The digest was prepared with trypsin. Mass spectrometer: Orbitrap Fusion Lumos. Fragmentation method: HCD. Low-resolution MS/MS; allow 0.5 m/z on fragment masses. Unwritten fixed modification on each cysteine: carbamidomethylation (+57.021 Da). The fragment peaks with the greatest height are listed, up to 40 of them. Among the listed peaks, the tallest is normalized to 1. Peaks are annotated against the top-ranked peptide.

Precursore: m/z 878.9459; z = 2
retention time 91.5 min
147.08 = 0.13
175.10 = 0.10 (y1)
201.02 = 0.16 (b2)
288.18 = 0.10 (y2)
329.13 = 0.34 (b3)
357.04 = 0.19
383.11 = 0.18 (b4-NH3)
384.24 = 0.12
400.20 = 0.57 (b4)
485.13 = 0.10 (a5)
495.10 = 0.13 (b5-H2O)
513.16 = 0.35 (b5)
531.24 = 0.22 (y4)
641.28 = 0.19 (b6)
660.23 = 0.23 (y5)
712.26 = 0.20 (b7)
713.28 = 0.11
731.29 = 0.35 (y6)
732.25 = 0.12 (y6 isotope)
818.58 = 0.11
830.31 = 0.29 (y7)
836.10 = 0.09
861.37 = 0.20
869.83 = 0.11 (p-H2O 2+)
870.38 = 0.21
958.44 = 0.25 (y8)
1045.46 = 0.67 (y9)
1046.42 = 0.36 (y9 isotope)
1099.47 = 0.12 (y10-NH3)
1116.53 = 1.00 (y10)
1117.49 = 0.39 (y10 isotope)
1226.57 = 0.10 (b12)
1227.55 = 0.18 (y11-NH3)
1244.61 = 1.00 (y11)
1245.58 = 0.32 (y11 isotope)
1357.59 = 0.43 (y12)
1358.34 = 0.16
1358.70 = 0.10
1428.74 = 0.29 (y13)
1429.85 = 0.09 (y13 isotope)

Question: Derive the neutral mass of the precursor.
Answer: 1755.877 Da, from (m/z − 1.00728) × 2.

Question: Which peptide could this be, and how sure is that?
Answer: AEQALQASQVAENELR - confident, 99%

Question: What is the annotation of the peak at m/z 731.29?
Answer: The ion at m/z 731.29 is y6, corresponding to the last 6 residues (AENELR), charge 1+.

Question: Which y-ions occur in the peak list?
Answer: y1, y2, y4, y5, y6, y7, y8, y9, y10, y11, y12 and y13.

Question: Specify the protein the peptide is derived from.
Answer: LEK1 (Cenpf, Q155P7), residues 456 to 471.

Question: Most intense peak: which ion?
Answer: Identity of m/z 1116.53: y10 - the last 10 residues (ASQVAENELR), charge 1+.